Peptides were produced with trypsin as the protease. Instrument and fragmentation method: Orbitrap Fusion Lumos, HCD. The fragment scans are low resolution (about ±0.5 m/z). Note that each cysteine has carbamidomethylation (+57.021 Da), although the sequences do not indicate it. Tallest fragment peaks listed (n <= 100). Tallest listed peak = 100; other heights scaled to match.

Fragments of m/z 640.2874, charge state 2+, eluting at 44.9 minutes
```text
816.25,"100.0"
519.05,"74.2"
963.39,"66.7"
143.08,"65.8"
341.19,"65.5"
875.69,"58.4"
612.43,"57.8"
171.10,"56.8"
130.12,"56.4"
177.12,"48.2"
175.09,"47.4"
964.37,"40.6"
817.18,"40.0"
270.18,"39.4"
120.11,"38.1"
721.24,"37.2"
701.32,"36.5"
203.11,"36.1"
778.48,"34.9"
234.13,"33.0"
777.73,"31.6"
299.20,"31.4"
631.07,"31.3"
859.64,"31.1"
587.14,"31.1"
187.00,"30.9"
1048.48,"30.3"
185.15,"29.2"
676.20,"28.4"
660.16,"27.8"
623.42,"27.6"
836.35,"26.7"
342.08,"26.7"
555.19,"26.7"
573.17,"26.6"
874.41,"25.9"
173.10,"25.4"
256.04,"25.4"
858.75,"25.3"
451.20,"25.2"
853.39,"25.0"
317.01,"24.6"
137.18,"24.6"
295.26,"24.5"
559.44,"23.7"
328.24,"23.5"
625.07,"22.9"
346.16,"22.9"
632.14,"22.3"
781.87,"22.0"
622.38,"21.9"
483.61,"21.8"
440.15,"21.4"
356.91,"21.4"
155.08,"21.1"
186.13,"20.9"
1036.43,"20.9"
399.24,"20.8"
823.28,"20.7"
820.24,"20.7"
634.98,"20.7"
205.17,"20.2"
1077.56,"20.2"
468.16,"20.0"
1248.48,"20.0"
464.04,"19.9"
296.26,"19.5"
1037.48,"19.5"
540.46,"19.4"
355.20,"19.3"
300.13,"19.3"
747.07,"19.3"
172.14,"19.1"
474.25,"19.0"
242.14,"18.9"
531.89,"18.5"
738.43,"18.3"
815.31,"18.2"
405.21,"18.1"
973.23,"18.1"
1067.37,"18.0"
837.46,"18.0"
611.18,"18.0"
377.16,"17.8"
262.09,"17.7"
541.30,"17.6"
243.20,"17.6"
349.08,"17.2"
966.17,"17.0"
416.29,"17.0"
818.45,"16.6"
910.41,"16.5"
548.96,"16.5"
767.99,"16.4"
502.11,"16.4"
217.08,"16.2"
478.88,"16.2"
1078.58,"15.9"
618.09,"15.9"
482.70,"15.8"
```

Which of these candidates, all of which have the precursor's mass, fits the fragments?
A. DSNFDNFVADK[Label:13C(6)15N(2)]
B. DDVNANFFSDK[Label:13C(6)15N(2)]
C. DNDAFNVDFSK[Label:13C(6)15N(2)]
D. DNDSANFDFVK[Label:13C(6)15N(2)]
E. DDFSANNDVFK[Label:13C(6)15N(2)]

Pick A, DSNFDNFVADK[Label:13C(6)15N(2)].

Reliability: confident
Fragment ions:
816.25	y7
963.39	y8
341.19	y3
175.09	a2
964.37	y8 iso1
817.18	y7 iso1
270.18	y2
120.11	immonium F
701.32	y6
203.11	b2
299.20	b3-H2O
631.07	prec-H2O++
587.14	y5
185.15	b2-H2O
676.20	b6-NH3
317.01	b3
440.15	y4
155.08	y1
823.28	b7-NH3
1077.56	y9
464.04	b4
1078.58	y9 iso1